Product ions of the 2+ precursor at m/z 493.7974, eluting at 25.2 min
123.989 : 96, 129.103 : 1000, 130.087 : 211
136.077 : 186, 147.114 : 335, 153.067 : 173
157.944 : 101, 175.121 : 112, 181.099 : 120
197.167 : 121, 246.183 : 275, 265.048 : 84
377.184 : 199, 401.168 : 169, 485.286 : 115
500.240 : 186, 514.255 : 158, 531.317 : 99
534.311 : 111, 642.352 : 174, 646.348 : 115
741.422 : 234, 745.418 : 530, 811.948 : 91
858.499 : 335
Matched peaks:
129.103 → y1-H2O+
130.087 → y1-NH3+
147.114 → y1+
246.183 → y2+
401.168 → int(VDDA)
485.286 → prec-NH3++
531.317 → y5+
642.352 → b6+
646.348 → y6+
741.422 → b7+
745.418 → y7+
858.499 → y8+
Top candidate: KLVDDAVVK, probability 99%
Calculated mass: 985.5808 Da; Cleavages seen: 7 of 8; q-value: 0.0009; Protein match: Large ribosomal subunit protein eL6 (LOC113503104, A0A7E5WJ27); Species: Trichoplusia ni; Precursor neutral mass: 985.580 Da; Specificity: one end was not made by the enzyme; Order not shown by the fragments: D5-A6

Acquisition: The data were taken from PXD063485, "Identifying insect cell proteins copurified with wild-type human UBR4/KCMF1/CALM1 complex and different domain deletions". The sample comes from Trichoplusia ni. Peptides were generated by digestion with trypsin. The spectra come from Orbitrap Exploris 480, and fragmentation was by HCD.